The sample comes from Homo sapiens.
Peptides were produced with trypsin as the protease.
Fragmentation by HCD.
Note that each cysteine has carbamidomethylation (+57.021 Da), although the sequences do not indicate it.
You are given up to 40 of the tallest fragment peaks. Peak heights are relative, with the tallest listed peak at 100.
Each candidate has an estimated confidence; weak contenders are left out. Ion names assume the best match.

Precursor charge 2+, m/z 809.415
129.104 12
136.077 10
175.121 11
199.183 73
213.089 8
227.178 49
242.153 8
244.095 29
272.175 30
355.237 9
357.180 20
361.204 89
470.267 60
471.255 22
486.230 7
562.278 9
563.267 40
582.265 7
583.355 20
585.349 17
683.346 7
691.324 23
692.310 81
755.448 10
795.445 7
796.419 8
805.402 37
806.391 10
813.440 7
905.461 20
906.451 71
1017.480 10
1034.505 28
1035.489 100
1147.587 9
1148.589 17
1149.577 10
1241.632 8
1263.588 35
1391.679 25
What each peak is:
- 175.121: y1+
- 361.204: y2+
- 563.267: y4+
- 692.310: y5+
- 805.402: y6+
- 906.451: y7+
- 1035.489: y8+
- 1148.589: y9+
- 1263.588: y10+
- 1391.679: y11+
- 227.178: b2+
- 355.237: b3+
- 470.267: b4+
- 583.355: b5+
- 813.440: b7+
- 1017.480: y8-H2O+
- 795.445: b7-H2O+
- 796.419: b7-NH3+
- 199.183: a2+
- 242.153: internal IQ
- 244.095: internal QD
- 357.180: internal IQD
Peptide: IIQDIETIESN[+0.9840]WR - very high
Mods: deamidation on N11
Monoisotopic mass: 1616.8046 Da
Intensity explained: 77%